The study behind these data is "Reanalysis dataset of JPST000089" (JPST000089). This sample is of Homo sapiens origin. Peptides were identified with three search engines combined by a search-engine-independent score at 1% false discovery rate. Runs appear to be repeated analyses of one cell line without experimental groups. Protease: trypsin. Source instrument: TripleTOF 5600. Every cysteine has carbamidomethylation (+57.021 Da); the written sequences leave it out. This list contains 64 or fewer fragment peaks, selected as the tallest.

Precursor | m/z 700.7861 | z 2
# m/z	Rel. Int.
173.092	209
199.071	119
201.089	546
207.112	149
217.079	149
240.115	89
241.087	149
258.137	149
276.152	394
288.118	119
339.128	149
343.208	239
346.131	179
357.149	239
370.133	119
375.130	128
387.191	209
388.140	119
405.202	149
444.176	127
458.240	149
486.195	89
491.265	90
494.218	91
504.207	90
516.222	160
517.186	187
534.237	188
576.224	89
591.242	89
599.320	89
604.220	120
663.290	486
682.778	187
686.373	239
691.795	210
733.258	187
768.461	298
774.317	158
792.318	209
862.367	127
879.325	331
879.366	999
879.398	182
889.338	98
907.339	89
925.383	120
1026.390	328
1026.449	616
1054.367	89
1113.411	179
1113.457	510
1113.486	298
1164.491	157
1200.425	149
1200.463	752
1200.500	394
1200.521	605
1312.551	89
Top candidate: AESSFSEEEEEK (99%)
Calculated monoisotopic mass: 1399.5627 Da
Precursor mass error: -3.6 ppm
Backbone bonds with an ion: 8 of 11
Protein's organism: Homo sapiens
Neutral mass: 1399.558 Da
Fragment assignments: 173.09 (a_2), 201.09 (b_2), 276.15 (y_2), 288.12 (b_3), 387.19 (y_3-H2O), 405.20 (y_3), 504.21 (b_5-H2O), 516.22 (y_4-H2O), 534.24 (y_4), 591.24 (b_6-H2O), 663.29 (y_5), 691.80 (precursor-H2O^2+), 774.32 (y_6-H2O), 792.32 (y_6), 879.37 (y_7), 1113.46 (y_9), 1200.50 (y_10)